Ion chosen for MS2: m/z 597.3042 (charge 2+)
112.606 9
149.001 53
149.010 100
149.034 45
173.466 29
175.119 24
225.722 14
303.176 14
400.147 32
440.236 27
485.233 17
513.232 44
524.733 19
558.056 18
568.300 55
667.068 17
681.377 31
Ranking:
1) (-17.03)-QSSNLIQHQR | about even, 50%
2) (-17.03)-QSSNLLQHQR | about even, 50%
Measured neutral mass: 1192.594 Da
Peak identities for the first candidate: y1 (175.119); y2 (303.176); b4 (400.147); y3 (440.236); a5 (485.233); b5 (513.232); y4 (568.300); y5 (681.377)

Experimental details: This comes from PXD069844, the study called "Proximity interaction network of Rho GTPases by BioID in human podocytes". Sample species: Homo sapiens. Conditions of this sample: material: immortalized podocytes, streptavidin pulldown. Protein cleavage by trypsin. The spectra were recorded on Orbitrap Fusion.